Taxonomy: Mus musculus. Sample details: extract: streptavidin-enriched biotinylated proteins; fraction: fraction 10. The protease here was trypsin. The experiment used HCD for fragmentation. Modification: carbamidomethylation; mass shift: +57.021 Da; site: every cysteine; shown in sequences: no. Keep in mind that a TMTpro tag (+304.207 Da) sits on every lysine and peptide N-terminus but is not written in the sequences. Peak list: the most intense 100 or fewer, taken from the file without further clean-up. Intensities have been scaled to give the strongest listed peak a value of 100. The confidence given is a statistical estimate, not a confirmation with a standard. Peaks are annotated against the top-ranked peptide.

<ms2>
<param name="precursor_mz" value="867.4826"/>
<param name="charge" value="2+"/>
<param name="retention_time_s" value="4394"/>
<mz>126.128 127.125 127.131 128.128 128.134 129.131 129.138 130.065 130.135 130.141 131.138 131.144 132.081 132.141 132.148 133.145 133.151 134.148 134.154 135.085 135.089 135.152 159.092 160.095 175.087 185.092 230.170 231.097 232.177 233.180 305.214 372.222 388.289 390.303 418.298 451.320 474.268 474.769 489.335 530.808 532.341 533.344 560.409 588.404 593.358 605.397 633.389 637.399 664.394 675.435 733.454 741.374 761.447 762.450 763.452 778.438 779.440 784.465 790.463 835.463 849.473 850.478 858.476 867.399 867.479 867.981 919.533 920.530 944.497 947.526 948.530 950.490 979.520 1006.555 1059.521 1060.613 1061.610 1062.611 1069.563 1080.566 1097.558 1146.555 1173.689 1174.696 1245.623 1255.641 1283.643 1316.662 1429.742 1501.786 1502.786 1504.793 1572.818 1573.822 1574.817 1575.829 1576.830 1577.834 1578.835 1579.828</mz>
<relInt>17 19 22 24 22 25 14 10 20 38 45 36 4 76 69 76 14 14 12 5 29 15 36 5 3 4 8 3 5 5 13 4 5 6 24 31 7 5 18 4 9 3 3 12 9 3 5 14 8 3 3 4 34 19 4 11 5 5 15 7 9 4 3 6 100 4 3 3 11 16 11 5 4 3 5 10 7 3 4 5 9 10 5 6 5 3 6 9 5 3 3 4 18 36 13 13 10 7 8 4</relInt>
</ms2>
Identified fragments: y(1) +K 451.320; y(2) +W 637.399; y(3) +F 784.465; y(4) +C 944.497; y(5) +D 1059.521; y(6) +S 1146.555; y(7) +V 1245.623; y(8) +A 1316.662; b(1) +L 418.298; b(2) +A 489.335; b(3) +V 588.404; b(4) +S 675.435; b(5) +D 790.463; b(6) +C 950.490; b(7) +F 1097.558; b(8) +W 1283.643; a(1) 390.303; a(3) 560.409; a(7) 1069.563; a(8) 1255.641; p-H2O++ 858.476; p++ 867.479; imm(W) 159.092; whole tag 305.214; reporter 126.128; reporter 127.125; reporter 127.131; reporter 128.128; reporter 128.134; reporter 129.131; reporter 129.138; reporter 130.135; reporter 130.141; reporter 131.138; reporter 131.144; reporter 132.141; reporter 132.148; reporter 133.145; reporter 133.151; reporter 134.148; reporter 134.154; reporter 135.152; imm(W) iso1 160.095; p++ iso1 867.981
Leading candidate: LAVSDCFWK, 99%
PTMs: only the fixed ones
Theoretical neutral mass: 1732.9468 Da
Error: +2.2 ppm
Explained intensity: 68%
Backbone bonds with an ion: 8 of 8
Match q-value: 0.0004
Source protein: Dynamin-like GTPase OPA1, mitochondrial (Opa1, P58281)
Residues: 546-554
Species: Mus musculus
Order taken from the database: none